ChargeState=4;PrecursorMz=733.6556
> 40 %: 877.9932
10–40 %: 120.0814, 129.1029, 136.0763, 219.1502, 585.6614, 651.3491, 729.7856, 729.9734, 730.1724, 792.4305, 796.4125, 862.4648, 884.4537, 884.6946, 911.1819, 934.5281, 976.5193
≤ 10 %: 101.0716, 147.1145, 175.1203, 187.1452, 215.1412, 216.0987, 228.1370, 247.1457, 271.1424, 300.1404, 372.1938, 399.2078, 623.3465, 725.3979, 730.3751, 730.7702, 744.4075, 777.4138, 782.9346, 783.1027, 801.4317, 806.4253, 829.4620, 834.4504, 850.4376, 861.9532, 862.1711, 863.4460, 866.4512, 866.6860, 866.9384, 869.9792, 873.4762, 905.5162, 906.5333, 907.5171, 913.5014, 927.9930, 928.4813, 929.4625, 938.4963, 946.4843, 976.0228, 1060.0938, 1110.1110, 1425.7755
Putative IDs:
* LTNGVEVTSYIPGIGHNLQEHSVVLVR | probable
Modified residues: none
Calculated monoisotopic mass: 2930.5614 Da
Error: +10.9 ppm
Intensity explained: 37%
Bonds covered: 7 of 26
Source protein: Small ribosomal subunit protein uS12 (rpsL, A0A8S0XAM9)
Protein's organism: Acididesulfobacillus acetoxydans
Fragment matches:
101.0716 → Imm-Q
136.0763 → Imm-Y
175.1203 → y1
187.1452 → a2
215.1412 → b2
228.1370 → internal GIG
271.1424 → internal NGV
585.6614 → y16^3
623.3465 → y17^3
744.4075 → y13^2
792.4305 → y14-NH3^2
796.4125 → b8-H2O
829.4620 → y15^2
877.9932 → y16^2
884.4537 → b9-NH3
934.5281 → y17^2
1110.1110 → y20^2

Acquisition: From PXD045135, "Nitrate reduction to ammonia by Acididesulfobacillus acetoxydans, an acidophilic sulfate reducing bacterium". Organism: Acididesulfobacillus acetoxydans. Sample conditions: strain: DSM 29876; material: cells; medium: anoxic basal medium with glycerol and yeast extract; time: mid-exponential phase; treatment: sulfate as electron acceptor (20 mM sulfate). Protease for the digest: trypsin. The instrument in this experiment was Orbitrap Exploris 480; ions were fragmented by HCD.